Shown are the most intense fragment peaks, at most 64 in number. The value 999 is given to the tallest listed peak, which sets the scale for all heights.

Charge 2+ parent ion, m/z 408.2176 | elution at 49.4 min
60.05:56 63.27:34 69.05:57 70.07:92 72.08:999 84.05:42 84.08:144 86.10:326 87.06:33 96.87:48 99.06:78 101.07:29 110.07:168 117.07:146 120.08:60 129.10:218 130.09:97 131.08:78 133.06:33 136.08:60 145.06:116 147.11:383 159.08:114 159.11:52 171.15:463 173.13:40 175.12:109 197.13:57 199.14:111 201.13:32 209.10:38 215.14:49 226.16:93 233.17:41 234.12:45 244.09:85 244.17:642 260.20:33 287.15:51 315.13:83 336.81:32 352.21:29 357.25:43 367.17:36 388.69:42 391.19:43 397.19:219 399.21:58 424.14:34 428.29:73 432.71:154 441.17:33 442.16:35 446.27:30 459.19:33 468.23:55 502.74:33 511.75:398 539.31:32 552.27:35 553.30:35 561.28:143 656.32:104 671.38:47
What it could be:
* GSDQAIPK (almost certain, 99%)
Mass error: +2.7 ppm
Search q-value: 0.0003
Neutral mass: 814.421 Da
What each peak is:
ion	m/z
y2	244.17
y1	147.11
immonium L/I	86.10
y1-H2O	129.10
a2	117.07
immonium K-NH3	84.08
b2	145.06
y1-NH3	130.09
y2-H2O	226.16
immonium P	70.07
int DQA	315.13
y4	428.29
prec-H2O²⁺	399.21
immonium S	60.05
y6	671.38
y3	357.25
immonium Q-NH3	84.05
b5-NH3	442.16
b5	459.19
b5-H2O	441.17
y5-NH3	539.31
immonium Q	101.07

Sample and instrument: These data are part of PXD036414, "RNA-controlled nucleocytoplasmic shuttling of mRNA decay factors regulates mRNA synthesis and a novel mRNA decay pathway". Origin (species): Saccharomyces cerevisiae. FLAG-tagged Xrn1 interactome affinity purified from yeast, separated by SDS-PAGE, in-gel trypsin digestion, LC-MS/MS on Q Exactive. Sample conditions: treatment: anti-FLAG pull-down (bait Xrn1-FLAG); extract: SDS-PAGE in-gel tryptic digest. The enzyme used for digestion was trypsin. MS/MS on Q Exactive, fragmentation by HCD.